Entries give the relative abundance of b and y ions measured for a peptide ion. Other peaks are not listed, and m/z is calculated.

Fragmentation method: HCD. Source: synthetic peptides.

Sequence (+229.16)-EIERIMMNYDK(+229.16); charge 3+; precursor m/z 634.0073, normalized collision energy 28
- 359.213:200 <b1>
- 376.276:1000 <y1>
- 379.224:240 <b4^2>
- 472.297:170 <b2>
- 491.303:390 <y2>
- 501.286:70 <b6^2>
- 566.806:40 <b7^2>
- 601.339:210 <b3>
- 623.828:200 <b8^2>
- 650.341:190 <y8^2>
- 654.366:310 <y3>
- 705.360:110 <b9^2>
- 714.862:90 <y9^2>
- 762.873:990 <b10^2>
- 768.409:420 <y4>
- 771.404:280 <y10^2>
- 870.525:130 <b5>
- 899.449:230 <y5>
- 1030.490:170 <y6>
- 1143.574:90 <y7>
- 1409.712:50 <b9>
- 1524.739:60 <b10>

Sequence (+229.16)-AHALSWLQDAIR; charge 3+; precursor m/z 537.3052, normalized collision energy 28
- 175.119:120 <y1>
- 219.637:200 <b2^2>
- 255.155:640 <b3^2>
- 288.203:50 <y2>
- 301.207:30 <b1>
- 301.666:50 <y5^2>
- 311.697:540 <b4^2>
- 355.213:680 <b5^2>
- 358.208:120 <y6^2>
- 359.240:200 <y3>
- 438.266:330 <b2>
- 448.253:380 <b6^2>
- 451.248:120 <y7^2>
- 474.267:360 <y4>
- 494.764:50 <y8^2>
- 504.795:180 <b7^2>
- 509.303:540 <b3>
- 551.306:20 <y9^2>
- 568.824:70 <b8^2>
- 602.326:1000 <y5>
- 622.387:250 <b4>
- 626.338:80 <b9^2>
- 661.856:40 <b10^2>
- 709.419:300 <b5>
- 715.410:590 <y6>
- 895.499:50 <b6>
- 901.489:200 <y7>
- 988.521:380 <y8>
- 1008.583:30 <b7>
- 1101.605:30 <y9>

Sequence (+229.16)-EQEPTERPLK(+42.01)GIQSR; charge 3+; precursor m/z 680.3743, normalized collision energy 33
- 175.119:190 <y1>
- 262.151:30 <y2>
- 359.213:150 <b1>
- 390.210:30 <y3>
- 470.782:170 <y8^2>
- 487.271:90 <b2>
- 503.294:20 <y4>
- 548.833:230 <y9^2>
- 550.283:460 <b7^2>
- 560.315:140 <y5>
- 613.354:30 <y10^2>
- 616.314:590 <b3>
- 655.351:50 <b9^2>
- 712.404:1000 <y12^2>
- 730.421:80 <y6>
- 740.404:90 <b10^2>
- 768.915:150 <b11^2>
- 776.926:50 <y13^2>
- 814.414:40 <b5>
- 825.457:160 <b12^2>
- 840.955:120 <y14^2>
- 843.505:20 <y7>
- 889.486:110 <b13^2>
- 933.002:110 <b14^2>
- 940.557:280 <y8>
- 1309.695:10 <b9>

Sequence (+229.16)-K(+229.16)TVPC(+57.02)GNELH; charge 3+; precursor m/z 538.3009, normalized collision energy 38
- 156.077:1000 <y1>
- 269.161:110 <y2>
- 294.218:40 <b1^2>
- 344.742:160 <b2^2>
- 394.276:360 <b3^2>
- 442.802:10 <b4^2>
- 522.817:90 <b5^2>
- 551.328:120 <b6^2>
- 587.428:30 <b1>
- 608.350:380 <b7^2>
- 672.871:300 <b8^2>
- 688.476:60 <b2>
- 729.413:40 <b9^2>
- 787.544:90 <b3>
- 826.351:30 <y7>

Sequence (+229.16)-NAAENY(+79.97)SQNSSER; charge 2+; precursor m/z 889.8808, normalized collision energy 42
- 175.119:790 <y1>
- 304.162:130 <y2>
- 344.213:1000 <b1>
- 391.194:150 <y3>
- 415.250:680 <b2>
- 478.226:210 <y4>
- 486.287:480 <b3>
- 592.269:140 <y5>
- 615.330:440 <b4>
- 720.327:60 <y6>
- 729.373:440 <b5>
- 807.359:120 <y7>
- 972.403:90 <b6>
- 1050.389:60 <y8>
- 1059.435:50 <b7>
- 1164.432:80 <y9>
- 1187.493:40 <b8>
- 1364.511:50 <y11>
- 1435.549:50 <y12>

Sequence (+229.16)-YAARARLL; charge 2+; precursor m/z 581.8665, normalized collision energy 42
- 132.102:133 <y1>
- 245.186:178 <y2>
- 346.208:289 <b4^2>
- 393.234:489 <b1>
- 401.287:178 <y3>
- 459.777:1000 <b6^2>
- 464.271:489 <b2>
- 472.324:333 <y4>
- 516.319:289 <b7^2>
- 535.308:489 <b3>
- 691.409:133 <b4>
- 699.462:67 <y6>
- 762.446:289 <b5>
- 770.500:222 <y7>

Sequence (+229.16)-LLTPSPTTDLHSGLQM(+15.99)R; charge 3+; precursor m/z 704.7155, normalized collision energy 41
- 175.119:240 <y1>
- 343.254:530 <b1>
- 422.708:40 <y7^2>
- 450.213:10 <y3>
- 456.338:650 <b2>
- 557.386:1000 <b3>
- 620.318:50 <y5>
- 654.439:10 <b4>
- 707.350:110 <y6>
- 741.471:580 <b5>
- 775.425:20 <b13^2>
- 844.409:40 <y7>
- 939.571:20 <b7>
- 957.493:10 <y8>
- 1040.619:10 <b8>
- 1155.646:150 <b9>
- 1268.730:30 <b10>